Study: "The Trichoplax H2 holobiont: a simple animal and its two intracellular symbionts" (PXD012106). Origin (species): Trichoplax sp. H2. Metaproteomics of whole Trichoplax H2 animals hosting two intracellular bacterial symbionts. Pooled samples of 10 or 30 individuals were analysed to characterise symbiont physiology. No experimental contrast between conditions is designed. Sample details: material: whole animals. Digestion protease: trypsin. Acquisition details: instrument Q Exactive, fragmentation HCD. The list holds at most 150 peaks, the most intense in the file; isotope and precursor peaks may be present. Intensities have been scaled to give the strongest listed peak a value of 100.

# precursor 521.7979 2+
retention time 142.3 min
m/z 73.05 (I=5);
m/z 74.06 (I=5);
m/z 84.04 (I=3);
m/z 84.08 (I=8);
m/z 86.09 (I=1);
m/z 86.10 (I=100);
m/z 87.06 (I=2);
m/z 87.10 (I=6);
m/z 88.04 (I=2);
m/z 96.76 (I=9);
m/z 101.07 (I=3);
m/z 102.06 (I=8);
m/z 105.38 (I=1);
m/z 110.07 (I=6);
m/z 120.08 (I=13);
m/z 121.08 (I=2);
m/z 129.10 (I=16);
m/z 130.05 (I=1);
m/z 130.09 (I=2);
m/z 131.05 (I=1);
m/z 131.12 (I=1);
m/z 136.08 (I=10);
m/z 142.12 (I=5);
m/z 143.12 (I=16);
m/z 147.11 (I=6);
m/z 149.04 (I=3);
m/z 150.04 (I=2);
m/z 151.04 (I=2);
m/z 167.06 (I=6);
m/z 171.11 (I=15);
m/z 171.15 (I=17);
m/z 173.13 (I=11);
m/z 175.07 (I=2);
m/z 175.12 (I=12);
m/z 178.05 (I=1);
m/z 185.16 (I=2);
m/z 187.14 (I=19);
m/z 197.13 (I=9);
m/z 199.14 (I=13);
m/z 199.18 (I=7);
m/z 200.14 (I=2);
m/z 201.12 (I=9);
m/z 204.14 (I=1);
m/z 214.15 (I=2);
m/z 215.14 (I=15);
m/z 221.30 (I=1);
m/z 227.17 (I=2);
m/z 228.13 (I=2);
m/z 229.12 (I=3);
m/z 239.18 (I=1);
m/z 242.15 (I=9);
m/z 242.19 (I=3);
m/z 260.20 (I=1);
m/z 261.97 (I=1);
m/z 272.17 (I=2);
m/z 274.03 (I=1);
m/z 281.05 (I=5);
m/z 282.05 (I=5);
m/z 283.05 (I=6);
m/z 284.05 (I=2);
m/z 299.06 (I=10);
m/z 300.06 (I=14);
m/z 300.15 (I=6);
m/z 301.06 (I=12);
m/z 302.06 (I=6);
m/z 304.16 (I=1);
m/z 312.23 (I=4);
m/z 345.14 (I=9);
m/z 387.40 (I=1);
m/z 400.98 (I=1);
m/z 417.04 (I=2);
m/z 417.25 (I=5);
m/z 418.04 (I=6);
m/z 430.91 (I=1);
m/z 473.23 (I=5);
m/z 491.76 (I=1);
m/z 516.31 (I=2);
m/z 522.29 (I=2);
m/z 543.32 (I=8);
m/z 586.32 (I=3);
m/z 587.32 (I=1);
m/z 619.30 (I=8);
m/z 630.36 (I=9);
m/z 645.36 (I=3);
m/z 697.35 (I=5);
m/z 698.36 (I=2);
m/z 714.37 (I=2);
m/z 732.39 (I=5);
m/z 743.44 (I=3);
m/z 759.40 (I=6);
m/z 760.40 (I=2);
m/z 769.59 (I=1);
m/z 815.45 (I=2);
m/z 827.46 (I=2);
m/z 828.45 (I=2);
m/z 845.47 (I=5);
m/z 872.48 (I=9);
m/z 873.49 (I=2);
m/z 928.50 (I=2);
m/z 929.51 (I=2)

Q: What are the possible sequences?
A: LGELSPTGIR
Confidence: near certain

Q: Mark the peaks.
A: 175.12: y1+; 543.32: y5+; 272.17: y5++; 630.36: y6+; 743.44: y7+; 872.48: y8+; 929.51: y9+; 171.11: b2+; 300.15: b3+; 143.12: a2+; 74.06: imm T; 84.04: imm E-H2O; 86.10: imm L/I; 102.06: imm E; 87.10: imm L/I 13C; 873.49: y8+ 13C

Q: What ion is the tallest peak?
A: Peak at m/z 86.10, assigned imm L/I: the immonium ion of leucine or isoleucine.